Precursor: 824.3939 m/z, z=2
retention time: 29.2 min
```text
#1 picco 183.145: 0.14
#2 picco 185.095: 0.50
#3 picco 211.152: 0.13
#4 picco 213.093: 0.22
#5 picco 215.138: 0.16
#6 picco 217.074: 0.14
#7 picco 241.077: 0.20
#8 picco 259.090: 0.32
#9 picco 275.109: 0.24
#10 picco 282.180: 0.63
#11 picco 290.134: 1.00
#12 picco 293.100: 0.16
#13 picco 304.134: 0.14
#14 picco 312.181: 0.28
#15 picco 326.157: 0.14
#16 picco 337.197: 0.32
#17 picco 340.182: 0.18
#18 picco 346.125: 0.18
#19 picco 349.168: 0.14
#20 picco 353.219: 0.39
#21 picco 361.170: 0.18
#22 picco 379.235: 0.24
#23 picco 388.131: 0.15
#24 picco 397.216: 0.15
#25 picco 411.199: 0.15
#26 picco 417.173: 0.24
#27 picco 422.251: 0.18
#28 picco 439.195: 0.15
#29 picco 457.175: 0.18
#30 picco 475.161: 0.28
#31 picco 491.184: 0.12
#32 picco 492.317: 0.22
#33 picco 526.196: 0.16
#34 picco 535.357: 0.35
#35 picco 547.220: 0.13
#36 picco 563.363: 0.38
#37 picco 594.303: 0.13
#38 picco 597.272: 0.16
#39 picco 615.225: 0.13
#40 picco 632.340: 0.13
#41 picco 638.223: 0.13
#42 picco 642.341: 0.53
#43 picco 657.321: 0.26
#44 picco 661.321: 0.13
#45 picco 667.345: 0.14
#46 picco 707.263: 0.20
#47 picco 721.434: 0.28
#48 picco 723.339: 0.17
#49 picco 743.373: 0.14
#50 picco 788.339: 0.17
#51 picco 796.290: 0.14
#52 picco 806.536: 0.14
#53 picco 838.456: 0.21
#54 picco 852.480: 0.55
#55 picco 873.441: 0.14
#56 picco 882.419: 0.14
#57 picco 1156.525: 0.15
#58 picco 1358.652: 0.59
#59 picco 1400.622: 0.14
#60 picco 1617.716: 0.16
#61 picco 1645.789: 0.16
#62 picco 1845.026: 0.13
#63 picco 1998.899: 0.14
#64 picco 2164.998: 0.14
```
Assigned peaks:
- 290.134: y3 +PSS
- 361.170: y4 +A
- 642.341: y7 +PAL
- 852.480: y9 +PL
- 346.125: b3 +SEE
- 475.161: b4 +E
- 638.223: b5 +Y
- 796.290: b7 +SA
- 1358.652: b13
- 707.263: b6-H2O
- 1156.525: b11-H2O
- 282.180: internal APL
- 353.219: internal PALA
- 379.235: internal APLP
- 388.131: internal EEE
- 492.317: internal PLPAL
Top candidate: SEEEYSAPLPALAPSS
How sure: probable
Lower-ranked matches: none found
Elemental formula: C72H110N16O28
Theoretical neutral mass: 1646.7675 Da
Precursor error: +3.5 ppm
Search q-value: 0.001

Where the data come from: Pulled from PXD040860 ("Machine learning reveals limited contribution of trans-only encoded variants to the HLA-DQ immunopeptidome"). The sample originates from Homo sapiens. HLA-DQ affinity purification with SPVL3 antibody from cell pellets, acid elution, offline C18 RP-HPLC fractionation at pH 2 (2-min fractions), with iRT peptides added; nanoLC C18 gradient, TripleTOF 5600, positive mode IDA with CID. Sample conditions: run type: fraction series; strain: IHW09043; material: HLA-homozygous B lymphoblastoid cells; medium: RPMI with 15% fetal bovine serum and sodium pyruvate; extract: HLA-DQ-bound peptides (SPVL3 antibody affinity eluate); fraction: RP-HPLC fraction 21. The samples were not digested with a protease. For these measurements the instrument was TripleTOF 5600.